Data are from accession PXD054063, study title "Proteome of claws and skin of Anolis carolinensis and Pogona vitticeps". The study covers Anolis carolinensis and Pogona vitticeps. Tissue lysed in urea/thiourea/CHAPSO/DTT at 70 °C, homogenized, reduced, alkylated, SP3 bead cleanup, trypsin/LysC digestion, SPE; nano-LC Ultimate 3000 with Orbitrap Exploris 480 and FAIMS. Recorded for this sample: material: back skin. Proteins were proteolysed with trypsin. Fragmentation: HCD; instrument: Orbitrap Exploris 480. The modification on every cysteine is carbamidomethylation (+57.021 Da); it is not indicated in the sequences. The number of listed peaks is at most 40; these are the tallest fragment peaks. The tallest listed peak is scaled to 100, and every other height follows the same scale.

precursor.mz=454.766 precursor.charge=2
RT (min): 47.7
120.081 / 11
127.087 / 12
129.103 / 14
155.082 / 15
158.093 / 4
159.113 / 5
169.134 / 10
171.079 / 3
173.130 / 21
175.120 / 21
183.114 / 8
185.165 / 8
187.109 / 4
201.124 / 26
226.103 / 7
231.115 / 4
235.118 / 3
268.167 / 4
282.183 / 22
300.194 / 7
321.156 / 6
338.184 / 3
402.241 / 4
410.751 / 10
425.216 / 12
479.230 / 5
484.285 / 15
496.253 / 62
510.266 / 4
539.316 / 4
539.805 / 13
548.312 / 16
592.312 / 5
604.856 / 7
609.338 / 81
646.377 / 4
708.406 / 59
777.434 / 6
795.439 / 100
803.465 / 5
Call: ISVLASYR
Conf.: almost certain
Mods: none; Calculated monoisotopic mass: 907.5127 Da; Backbone bonds with an ion: 7 of 7; Measured neutral mass: 907.517 Da; Order taken from the database: none
Fragment assignments: 158.093 [y1-NH3], 159.113 [internal SV-CO], 173.130 [a2], 175.120 [y1], 183.114 [b2-H2O], 187.109 [internal SV], 201.124 [b2], 282.183 [b3-H2O], 300.194 [b3], 321.156 [y2-NH3], 338.184 [y2], 425.216 [y3], 479.230 [y4-NH3], 496.253 [y4], 592.312 [y5-NH3], 609.338 [y5], 708.406 [y6], 777.434 [y7-H2O], 795.439 [y7]